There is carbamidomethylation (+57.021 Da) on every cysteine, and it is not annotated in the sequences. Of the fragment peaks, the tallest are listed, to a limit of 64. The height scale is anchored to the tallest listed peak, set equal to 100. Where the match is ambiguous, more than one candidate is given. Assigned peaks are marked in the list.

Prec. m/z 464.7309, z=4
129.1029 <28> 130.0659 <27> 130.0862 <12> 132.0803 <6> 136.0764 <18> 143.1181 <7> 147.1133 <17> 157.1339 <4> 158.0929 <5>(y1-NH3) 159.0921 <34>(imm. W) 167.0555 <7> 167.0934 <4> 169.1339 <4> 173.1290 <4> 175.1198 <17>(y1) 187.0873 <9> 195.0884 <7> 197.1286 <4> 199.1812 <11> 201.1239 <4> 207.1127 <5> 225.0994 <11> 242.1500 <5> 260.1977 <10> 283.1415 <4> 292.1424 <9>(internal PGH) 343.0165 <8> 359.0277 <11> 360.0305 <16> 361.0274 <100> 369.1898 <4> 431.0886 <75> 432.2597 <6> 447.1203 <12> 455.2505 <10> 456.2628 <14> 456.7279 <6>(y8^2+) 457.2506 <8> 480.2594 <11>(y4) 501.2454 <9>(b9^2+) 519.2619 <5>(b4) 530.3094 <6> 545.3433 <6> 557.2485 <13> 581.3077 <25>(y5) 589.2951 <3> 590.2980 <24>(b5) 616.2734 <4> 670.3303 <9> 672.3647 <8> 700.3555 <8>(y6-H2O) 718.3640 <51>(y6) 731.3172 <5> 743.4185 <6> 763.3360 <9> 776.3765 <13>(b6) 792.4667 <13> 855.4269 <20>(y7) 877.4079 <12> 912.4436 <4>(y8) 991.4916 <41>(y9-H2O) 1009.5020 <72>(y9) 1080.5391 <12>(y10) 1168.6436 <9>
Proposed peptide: KQFDAWAPGHHTGTFR (99%)
Molecular formula: C85H118N26O22; Mass error: +1.7 ppm; Share of listed intensity explained: 39%; Bond coverage: 10 of 15; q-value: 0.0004; Precursor neutral mass: 1854.894 Da; Stretches of unproven order: K1-D4, G13-F15

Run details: Source species: Enterobacter cloacae. Experimental condition: strain: ATCC 23355; material: cell lysate; extract: streptavidin enrichment of click-labelled proteins. The digestion used trypsin. The peptides were measured on Q Exactive Plus. Note that fragments of known charge are reported as if singly charged.